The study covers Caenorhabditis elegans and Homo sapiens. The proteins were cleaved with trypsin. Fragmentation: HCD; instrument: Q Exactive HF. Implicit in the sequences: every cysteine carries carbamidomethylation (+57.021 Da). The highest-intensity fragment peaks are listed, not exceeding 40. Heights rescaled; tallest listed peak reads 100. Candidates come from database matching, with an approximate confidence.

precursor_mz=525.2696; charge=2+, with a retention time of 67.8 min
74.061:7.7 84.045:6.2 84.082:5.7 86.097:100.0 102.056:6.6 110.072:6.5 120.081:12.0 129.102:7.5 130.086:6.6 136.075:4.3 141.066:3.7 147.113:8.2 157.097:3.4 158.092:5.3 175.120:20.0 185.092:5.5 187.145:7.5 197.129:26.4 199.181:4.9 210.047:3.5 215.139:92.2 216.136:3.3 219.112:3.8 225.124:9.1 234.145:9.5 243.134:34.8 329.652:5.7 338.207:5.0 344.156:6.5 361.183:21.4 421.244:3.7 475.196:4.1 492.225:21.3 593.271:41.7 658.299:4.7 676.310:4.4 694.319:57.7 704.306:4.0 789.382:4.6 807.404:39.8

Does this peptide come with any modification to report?
Nope.

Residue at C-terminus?
That is arginine (R).

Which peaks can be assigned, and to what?
175.120: y(1), 361.183: y(3), 492.225: y(4), 593.271: y(5), 694.319: y(6), 807.404: y(7), 243.134: b(2), 158.092: y(1)-NH3, 344.156: y(3)-NH3, 475.196: y(4)-NH3, 676.310: y(6)-H2O, 225.124: b(2)-H2O, 338.207: b(3)-H2O, 102.056: a(1), 215.139: a(2), 74.061: imm. T, 84.045: imm. E-H2O, 86.097: imm. L/I

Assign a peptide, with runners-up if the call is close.
1) ELLTTMGER (0.99)